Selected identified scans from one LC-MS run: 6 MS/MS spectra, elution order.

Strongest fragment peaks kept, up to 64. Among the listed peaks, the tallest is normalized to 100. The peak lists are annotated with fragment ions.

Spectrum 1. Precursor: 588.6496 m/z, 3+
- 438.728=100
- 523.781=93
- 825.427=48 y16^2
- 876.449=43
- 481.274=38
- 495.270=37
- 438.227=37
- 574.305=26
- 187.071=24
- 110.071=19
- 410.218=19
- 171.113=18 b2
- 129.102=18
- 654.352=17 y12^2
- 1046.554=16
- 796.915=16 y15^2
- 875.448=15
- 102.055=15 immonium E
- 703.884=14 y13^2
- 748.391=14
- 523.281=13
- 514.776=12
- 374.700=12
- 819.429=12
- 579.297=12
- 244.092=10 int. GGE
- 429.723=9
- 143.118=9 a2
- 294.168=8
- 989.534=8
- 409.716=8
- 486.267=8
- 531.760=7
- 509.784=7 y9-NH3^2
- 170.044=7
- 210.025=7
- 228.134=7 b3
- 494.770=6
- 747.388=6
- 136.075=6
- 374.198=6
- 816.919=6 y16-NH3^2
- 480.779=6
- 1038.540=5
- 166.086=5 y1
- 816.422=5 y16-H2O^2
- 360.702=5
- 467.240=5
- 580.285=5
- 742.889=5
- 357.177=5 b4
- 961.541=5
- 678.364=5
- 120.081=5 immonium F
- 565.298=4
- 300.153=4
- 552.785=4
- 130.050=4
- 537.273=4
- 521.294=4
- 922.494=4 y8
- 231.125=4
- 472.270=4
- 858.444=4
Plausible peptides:
* IGGEVGNTLEKKGGKEF picked at isotope +1: high
Formula: C77H127N21O26
Calculated monoisotopic mass: 1761.9261 Da
Backbone bonds with an ion: 7 of 16
Species: Homo sapiens

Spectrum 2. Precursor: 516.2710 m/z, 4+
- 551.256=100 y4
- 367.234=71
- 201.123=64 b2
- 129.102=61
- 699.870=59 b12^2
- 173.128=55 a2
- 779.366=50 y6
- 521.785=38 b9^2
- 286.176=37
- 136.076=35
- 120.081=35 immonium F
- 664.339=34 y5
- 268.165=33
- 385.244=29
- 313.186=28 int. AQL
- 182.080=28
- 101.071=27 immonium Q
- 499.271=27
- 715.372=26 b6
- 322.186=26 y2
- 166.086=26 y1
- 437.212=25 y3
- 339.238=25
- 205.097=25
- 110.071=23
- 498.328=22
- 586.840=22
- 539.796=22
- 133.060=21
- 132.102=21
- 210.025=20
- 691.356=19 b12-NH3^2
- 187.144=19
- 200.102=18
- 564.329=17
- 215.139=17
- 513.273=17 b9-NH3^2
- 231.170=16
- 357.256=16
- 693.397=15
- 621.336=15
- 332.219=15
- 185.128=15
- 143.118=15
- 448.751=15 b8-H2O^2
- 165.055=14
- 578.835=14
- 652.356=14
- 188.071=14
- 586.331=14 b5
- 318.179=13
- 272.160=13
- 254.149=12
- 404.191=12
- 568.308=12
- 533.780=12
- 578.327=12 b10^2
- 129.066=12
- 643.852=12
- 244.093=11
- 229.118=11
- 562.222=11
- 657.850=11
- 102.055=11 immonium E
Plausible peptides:
* SIRTQEKAQLQDLNDRF: high
Formula: C87H144N28O30
Calculated monoisotopic mass: 2061.0603 Da
Backbone bonds with an ion: 11 of 16
Species: Homo sapiens

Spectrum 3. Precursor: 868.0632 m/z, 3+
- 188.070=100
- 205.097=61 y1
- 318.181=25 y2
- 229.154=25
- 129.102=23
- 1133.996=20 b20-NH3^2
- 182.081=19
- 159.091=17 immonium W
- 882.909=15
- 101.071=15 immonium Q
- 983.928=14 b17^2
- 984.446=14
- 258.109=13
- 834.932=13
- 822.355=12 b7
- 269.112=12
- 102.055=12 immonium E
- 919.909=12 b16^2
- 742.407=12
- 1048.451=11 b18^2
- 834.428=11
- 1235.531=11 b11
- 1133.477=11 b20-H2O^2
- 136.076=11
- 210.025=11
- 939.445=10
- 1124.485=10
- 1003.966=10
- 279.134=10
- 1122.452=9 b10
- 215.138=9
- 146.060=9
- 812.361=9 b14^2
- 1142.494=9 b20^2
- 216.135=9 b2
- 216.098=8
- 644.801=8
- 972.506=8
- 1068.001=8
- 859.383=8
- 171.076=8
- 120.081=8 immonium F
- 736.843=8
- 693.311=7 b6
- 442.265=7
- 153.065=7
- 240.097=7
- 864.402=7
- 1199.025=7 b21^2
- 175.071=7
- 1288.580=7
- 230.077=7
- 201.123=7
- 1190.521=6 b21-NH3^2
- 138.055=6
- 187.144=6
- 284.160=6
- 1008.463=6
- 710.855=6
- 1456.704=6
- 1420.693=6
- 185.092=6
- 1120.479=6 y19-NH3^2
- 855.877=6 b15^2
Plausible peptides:
* SKESNFEGQDIKMESQQESTLW picked at isotope +1: high
Formula: C110H169N29O42S
Calculated monoisotopic mass: 2600.1701 Da
Backbone bonds with an ion: 12 of 21
Species: Homo sapiens

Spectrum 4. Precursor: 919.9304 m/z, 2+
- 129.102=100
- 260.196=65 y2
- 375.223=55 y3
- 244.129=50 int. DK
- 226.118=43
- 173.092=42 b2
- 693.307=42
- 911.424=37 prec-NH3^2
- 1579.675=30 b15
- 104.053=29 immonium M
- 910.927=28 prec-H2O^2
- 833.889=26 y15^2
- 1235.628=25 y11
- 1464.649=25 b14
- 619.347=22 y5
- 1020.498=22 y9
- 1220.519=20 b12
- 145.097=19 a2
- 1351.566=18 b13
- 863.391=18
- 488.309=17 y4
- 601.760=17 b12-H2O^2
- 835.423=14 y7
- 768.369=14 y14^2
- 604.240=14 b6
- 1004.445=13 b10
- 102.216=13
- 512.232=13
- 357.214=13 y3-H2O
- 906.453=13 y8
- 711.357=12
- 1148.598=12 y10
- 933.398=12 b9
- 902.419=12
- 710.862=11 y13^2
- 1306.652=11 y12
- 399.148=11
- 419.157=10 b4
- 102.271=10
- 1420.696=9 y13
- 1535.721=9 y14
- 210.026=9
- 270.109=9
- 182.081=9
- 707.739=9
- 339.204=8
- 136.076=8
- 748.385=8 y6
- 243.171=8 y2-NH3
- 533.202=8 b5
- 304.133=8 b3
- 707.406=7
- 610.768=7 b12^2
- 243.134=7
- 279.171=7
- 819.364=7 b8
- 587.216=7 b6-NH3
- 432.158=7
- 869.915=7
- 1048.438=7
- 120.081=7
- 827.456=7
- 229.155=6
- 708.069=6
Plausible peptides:
* TAMDNASKNASEMIDKL: high
Formula: C74H127N21O29S2
Calculated monoisotopic mass: 1837.8550 Da
Backbone bonds with an ion: 14 of 16
Species: Homo sapiens

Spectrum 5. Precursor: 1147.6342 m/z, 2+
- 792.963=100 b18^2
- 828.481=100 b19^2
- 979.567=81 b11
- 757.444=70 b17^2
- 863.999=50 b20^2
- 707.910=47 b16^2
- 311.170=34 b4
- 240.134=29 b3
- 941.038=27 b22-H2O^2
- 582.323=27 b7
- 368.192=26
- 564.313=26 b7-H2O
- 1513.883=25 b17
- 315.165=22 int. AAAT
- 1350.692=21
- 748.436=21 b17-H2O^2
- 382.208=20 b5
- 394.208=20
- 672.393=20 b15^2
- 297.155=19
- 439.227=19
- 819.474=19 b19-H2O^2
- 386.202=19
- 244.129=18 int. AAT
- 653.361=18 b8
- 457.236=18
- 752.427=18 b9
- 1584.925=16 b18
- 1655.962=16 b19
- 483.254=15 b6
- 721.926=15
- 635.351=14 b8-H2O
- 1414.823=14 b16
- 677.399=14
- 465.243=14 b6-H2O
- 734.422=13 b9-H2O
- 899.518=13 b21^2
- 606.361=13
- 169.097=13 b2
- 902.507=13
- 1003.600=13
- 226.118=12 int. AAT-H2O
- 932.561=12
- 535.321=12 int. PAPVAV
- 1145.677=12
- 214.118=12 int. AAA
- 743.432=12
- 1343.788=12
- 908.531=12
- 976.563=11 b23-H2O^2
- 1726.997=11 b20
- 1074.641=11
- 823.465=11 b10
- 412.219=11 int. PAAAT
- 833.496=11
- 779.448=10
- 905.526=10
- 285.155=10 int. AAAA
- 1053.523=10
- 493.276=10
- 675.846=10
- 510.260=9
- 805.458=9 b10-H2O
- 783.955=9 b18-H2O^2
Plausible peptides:
* APAAATVAVARPAPVAVAAAATAAAY picked at isotope +1: high
Formula: C103H169N29O30
Calculated monoisotopic mass: 2292.2590 Da
Backbone bonds with an ion: 17 of 25
Species: Homo sapiens

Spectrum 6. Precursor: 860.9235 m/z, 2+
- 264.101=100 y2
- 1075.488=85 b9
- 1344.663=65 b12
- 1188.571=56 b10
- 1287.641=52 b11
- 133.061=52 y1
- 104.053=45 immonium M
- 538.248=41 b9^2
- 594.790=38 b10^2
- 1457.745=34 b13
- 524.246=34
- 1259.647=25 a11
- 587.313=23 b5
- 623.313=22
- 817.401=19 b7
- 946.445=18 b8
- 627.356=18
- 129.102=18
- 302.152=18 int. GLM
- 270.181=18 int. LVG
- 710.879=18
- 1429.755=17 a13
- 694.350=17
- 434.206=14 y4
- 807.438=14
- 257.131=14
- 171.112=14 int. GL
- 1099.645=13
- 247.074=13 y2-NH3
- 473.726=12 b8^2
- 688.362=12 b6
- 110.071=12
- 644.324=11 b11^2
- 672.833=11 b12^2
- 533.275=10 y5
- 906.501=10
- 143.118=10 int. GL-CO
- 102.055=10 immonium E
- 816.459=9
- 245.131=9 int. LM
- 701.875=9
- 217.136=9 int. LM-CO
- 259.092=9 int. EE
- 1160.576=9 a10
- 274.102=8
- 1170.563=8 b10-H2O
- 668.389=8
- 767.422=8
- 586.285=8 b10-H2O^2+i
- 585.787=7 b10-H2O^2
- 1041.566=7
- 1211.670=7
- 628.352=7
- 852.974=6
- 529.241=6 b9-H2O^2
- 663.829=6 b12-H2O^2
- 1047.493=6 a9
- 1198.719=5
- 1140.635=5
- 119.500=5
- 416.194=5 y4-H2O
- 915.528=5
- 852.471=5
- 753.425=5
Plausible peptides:
* RSETITEEELVGLMN: high
Formula: C71H121N19O28S
Calculated monoisotopic mass: 1719.8349 Da
Backbone bonds with an ion: 10 of 14
Species: Homo sapiens

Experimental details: The sample analysed here came from Homo sapiens. Conditions of this sample: material: prefrontal cortex, sarkosyl-insoluble filament extract; clinical group: FTLD-TDP type C; extract: sarkosyl-insoluble, chymotrypsin digest; fraction: 2. For digestion, chymotrypsin was used. Instrument = Q Exactive Plus; fragmentation = HCD.